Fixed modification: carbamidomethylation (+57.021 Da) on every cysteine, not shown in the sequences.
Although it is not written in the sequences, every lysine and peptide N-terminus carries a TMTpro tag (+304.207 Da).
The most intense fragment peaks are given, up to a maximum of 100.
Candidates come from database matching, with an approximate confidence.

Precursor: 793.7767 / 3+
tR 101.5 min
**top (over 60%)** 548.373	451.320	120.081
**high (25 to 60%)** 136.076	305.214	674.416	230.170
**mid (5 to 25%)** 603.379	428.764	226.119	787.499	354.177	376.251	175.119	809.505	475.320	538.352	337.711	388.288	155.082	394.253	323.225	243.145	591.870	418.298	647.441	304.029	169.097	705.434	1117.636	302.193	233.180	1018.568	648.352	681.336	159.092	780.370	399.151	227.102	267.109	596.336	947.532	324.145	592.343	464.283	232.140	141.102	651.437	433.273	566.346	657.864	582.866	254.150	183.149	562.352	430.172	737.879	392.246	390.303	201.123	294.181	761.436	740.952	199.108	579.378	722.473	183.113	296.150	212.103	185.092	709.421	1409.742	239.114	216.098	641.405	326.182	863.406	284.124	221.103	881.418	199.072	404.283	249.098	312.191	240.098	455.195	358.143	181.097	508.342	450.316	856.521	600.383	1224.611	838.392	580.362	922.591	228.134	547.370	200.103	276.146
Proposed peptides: {"AVQALCAVYEHWVPK": 0.99}
Molecular formula: C98[13C]14H173N23[15N]4O27S
Theoretical neutral mass: 2378.3066 Da
Matched intensity: 36%
Cleavages seen: 12 of 14
Organism: Rattus norvegicus
Observed mass: 2378.308 Da
Interpreted peaks:
y1 451.320
y2 548.373
y3 647.441
b1 376.251
b2 475.320
b3 603.379
b4 674.416
b5 787.499
b6 947.532
b7 1018.568
b8 1117.636
b10 1409.742
internal YEH 430.172
imm. Y 136.076
imm. W 159.092
cleaved tag 305.214

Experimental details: The sample was prepared from Rattus norvegicus. Conditions of this sample: strain: Wistar (RjHan:WI), male; material: liver; fraction: 2. Proteins were cut into peptides with trypsin. Mass spectrometer Q Exactive HF, fragmentation HCD.